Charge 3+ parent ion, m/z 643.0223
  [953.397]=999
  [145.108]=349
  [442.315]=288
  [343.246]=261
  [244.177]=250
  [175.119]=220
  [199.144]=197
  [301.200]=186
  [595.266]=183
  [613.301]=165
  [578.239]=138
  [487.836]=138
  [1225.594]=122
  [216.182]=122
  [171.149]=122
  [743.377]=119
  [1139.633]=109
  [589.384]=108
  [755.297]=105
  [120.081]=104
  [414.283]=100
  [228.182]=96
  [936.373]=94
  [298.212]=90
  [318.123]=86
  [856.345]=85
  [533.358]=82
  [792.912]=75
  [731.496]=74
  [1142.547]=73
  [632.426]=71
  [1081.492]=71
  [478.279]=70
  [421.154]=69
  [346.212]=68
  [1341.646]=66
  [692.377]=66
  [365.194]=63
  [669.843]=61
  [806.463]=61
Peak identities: 175.119 y1; 595.266 y4; 755.297 y5; 856.345 y6; 953.397 y7; 1225.594 y8; 613.301 y8++; 669.843 y9++; 743.377 y10++; 792.912 y11++; 244.177 b1; 343.246 b2; 442.315 b3; 589.384 b4; 487.836 b6++; 318.123 y2-NH3; 578.239 y4-NH3; 936.373 y7-NH3; 216.182 a1; 171.149 internal VV-CO; 199.144 internal VV; 346.212 internal VVF; 421.154 internal C(cam)PY; 533.358 internal FIK(itraq4); 632.426 internal VFIK(itraq4); 120.081 imm. F; 145.108 tag ion
Proposed sequence: (itraq4)-VVVFIK(itraq4)PTC(cam)PYC(cam)R
Match confidence: 0.99
Modifications: an iTRAQ 4-plex tag on the N-terminus, an iTRAQ 4-plex tag on K6, carbamidomethylation on C9 and carbamidomethylation on C12 | Elemental formula: C83[13C]6H143N21[15N]2O20S2 | Calculated monoisotopic mass: 1926.0463 Da | Error: -0.6 ppm | Observed mass: 1926.045 Da

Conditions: The sample material stems from Mus musculus. Conditions of this sample: material: sperm; itraq mix: Cmtm4 knockout and wild type. The digest was prepared with trypsin. Source instrument: Q Exactive.